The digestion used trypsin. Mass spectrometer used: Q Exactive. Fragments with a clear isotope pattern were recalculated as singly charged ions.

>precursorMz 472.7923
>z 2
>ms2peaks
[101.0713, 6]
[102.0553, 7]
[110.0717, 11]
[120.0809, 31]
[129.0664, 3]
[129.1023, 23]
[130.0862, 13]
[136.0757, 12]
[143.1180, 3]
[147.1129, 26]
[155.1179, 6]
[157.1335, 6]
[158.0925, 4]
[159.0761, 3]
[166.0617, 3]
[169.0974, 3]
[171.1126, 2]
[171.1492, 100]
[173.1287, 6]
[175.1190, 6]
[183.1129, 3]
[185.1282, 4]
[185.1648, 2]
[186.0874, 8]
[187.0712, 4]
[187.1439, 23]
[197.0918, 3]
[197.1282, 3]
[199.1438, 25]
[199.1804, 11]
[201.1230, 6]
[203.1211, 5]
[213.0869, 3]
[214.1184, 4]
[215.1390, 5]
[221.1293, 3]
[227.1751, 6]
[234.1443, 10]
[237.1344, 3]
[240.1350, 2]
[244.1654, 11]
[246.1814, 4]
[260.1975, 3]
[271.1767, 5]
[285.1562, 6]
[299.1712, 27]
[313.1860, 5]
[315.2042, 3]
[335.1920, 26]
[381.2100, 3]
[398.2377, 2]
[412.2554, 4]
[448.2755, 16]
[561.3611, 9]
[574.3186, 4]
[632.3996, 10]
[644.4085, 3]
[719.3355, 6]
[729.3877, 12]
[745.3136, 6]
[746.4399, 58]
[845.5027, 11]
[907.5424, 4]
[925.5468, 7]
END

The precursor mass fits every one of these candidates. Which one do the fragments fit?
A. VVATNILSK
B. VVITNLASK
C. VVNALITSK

VVNALITSK, choice C. Matched ions (b and y): 5 for A, 5 for B and 10 for C.

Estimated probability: 0.99
Marked peaks:
129.1023 → y1-H2O
130.0862 → y1-NH3
147.1129 → y1
157.1335 → internal AL-CO
158.0925 → internal NA-CO
171.1492 → a2
185.1282 → internal AL
186.0874 → internal NA
187.1439 → internal IT-CO
197.1282 → internal IT-H2O
199.1438 → b2
199.1804 → internal LI-CO
214.1184 → internal VN
215.1390 → internal IT
227.1751 → internal LI
234.1443 → y2
285.1562 → internal VNA
299.1712 → internal NAL
313.1860 → b3
335.1920 → y3
398.2377 → internal VNAL
412.2554 → internal NALI
448.2755 → y4
561.3611 → y5
632.3996 → y6
746.4399 → y7
845.5027 → y8